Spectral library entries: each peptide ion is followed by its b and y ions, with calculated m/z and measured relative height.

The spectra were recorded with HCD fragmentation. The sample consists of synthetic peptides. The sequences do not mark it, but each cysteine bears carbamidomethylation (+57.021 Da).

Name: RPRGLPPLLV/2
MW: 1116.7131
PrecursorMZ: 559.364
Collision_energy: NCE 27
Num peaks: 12
118.086 6 y1
231.170 14 y2
254.161 9 b2
339.214 7 b6++
387.740 5 b7++
444.282 42 b8++
500.824 100 b9++
538.360 24 y5
580.368 13 b5
864.567 16 y8
887.557 12 b8
961.619 12 y9

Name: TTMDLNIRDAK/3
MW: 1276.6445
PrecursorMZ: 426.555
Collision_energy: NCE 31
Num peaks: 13
147.113 36 y1
203.103 39 b2
218.150 100 y2
358.706 4 y6++
415.248 32 y7++
472.762 48 y8++
489.278 19 y4
538.282 75 y9++
588.806 29 y10++
602.362 23 y5
716.405 55 y6
829.489 45 y7
944.516 70 y8

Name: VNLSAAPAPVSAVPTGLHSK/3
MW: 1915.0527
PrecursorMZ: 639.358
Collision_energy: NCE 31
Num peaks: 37
147.113 1 y1
214.119 52 b2
234.145 3 y2
327.203 10 b3
370.208 18 y7++
371.204 10 y3
414.235 3 b4
419.743 2 y8++
455.261 2 y9++
484.288 1 y4
485.272 4 b5
498.777 1 y10++
541.309 5 y5
548.311 1 y11++
556.309 8 b6
596.838 30 y12++
632.356 3 y13++
642.357 5 y6
653.362 2 b7
680.883 21 y14++
716.401 10 y15++
724.399 15 b8
739.410 100 y7
751.920 1 y16++
795.436 2 y17++
821.452 1 b9
838.478 12 y8
851.978 1 y18++
909.515 9 y9
920.520 1 b10
996.547 23 y10
1007.552 1 b11
1078.589 3 b12
1095.616 4 y11
1192.668 18 y12
1263.706 3 y13
1360.758 8 y14

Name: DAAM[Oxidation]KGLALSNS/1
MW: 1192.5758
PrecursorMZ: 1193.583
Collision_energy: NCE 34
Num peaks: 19
187.071 21 b2
220.093 3 y2
258.108 100 b3
307.125 3 y3
405.144 80 b4
420.209 4 y4
491.246 3 y5
533.239 21 b5
590.260 48 b6
661.352 5 y7
703.344 51 b7
774.381 40 b8
789.446 42 y8
887.466 23 b9
936.482 6 y9
974.498 7 b10
1007.519 7 y10
1078.556 5 y11
1088.541 8 b11

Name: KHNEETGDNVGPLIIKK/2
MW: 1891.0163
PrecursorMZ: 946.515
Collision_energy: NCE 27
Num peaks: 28
266.161 10 b2
275.208 14 y2
380.204 4 b3
388.292 13 y3
501.376 4 y4
509.247 5 b4
591.263 3 b11++
638.289 6 b5
639.789 3 b12++
696.331 17 b13++
711.513 3 y6
739.337 5 b6
752.873 24 b14++
768.534 10 y7
809.415 17 b15++
813.938 12 y15++
873.463 14 b16++
882.468 100 y16++
911.385 13 b8
981.646 12 y9
1124.497 7 b10
1153.694 5 y11
1181.518 5 b11
1254.742 6 y12
1383.784 2 y13
1391.655 2 b13
1504.739 4 b14
1617.823 2 b15

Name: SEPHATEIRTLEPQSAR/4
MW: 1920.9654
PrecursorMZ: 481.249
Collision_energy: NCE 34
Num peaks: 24
175.119 67 y1
217.082 43 b2
246.156 16 y2
279.653 32 y5++
333.188 86 y3
461.247 35 y4
511.257 10 b9++
536.953 63 y14+++
558.299 51 y5
561.781 10 b10++
569.304 28 y15+++
583.292 7 b16+++
585.833 23 y10++
612.318 10 y16+++
618.323 16 b11++
650.354 11 y11++
682.844 23 b12++
687.342 15 y6
700.878 39 y12++
731.370 8 b13++
736.397 100 y13++
800.426 9 y7
804.926 17 y14++
865.405 8 b8

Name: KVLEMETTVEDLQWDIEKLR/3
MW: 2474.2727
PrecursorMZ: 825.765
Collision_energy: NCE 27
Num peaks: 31
175.119 51 y1
228.171 21 b2
288.203 13 y2
341.255 11 b3
416.298 12 y3
470.297 14 b4
480.269 27 y7++
544.298 11 y8++
545.341 13 y4
600.840 29 y9++
601.338 24 b5
638.310 12 b11++
658.425 15 y5
694.853 10 b12++
722.875 13 y11++
730.380 17 b6
758.882 12 b13++
772.409 10 y12++
773.452 55 y6
873.457 15 y14++
932.476 20 b8
937.978 30 y15++
959.531 84 y7
1003.499 45 y16++
1031.544 13 b9
1068.020 23 y17++
1087.589 36 y8
1124.562 100 y18++
1160.587 17 b10
1174.096 32 y19++
1275.614 30 b11

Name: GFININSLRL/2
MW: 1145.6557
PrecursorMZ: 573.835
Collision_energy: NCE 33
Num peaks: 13
132.102 1 y1
205.097 22 b2
288.203 5 y2
318.181 8 b3
358.227 1 y6++
401.287 4 y3
432.224 6 b4
488.319 14 y4
545.308 3 b5
602.362 65 y5
715.446 40 y6
829.489 100 y7
942.573 24 y8